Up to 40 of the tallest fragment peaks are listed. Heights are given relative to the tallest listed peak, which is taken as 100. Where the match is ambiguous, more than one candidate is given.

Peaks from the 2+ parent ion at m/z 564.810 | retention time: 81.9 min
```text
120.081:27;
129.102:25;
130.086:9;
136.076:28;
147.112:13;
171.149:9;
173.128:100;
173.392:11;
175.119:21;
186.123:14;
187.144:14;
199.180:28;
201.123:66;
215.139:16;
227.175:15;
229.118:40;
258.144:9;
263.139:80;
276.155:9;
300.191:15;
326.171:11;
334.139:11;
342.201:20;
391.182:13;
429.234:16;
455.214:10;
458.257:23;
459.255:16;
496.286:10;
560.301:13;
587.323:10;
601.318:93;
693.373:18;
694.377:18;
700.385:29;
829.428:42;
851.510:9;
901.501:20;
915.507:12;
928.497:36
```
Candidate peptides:
- SLVEVPIDEK	0.99
Calculated monoisotopic mass: 1127.6074 Da; Cleavages seen: 7 of 9; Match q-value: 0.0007; Precursor neutral mass: 1127.605 Da
Peak annotations:
```text
120.081:27 ?;
129.102:25 y1-H2O+;
130.086:9 y1-NH3+;
136.076:28 ?;
147.112:13 y1+;
171.149:9 ?;
173.128:100 a2+;
173.392:11 ?;
175.119:21 ?;
186.123:14 ?;
187.144:14 ?;
199.180:28 ?;
201.123:66 b2+;
215.139:16 ?;
227.175:15 ?;
229.118:40 VE internal;
258.144:9 y2-H2O+;
263.139:80 ?;
276.155:9 y2+;
300.191:15 b3+;
326.171:11 EVP internal;
334.139:11 ?;
342.201:20 ?;
391.182:13 y3+;
429.234:16 b4+;
455.214:10 PIDE internal;
458.257:23 ?;
459.255:16 ?;
496.286:10 ?;
560.301:13 ?;
587.323:10 ?;
601.318:93 y5+;
693.373:18 ?;
694.377:18 ?;
700.385:29 y6+;
829.428:42 y7+;
851.510:9 ?;
901.501:20 ?;
915.507:12 ?;
928.497:36 y8+
```
Another precursor seems to contribute: LIDIITPSQK [z=2] - b2+ 227.18, b3+ 342.20, y4+ 459.26, y5+ 560.30, y8+ 901.50

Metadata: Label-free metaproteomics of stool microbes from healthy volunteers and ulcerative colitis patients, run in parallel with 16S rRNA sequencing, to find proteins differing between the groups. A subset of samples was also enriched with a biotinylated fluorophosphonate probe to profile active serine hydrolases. The proteins had been digested by trypsin. The instrument in this experiment was Orbitrap Fusion; ions were fragmented by HCD.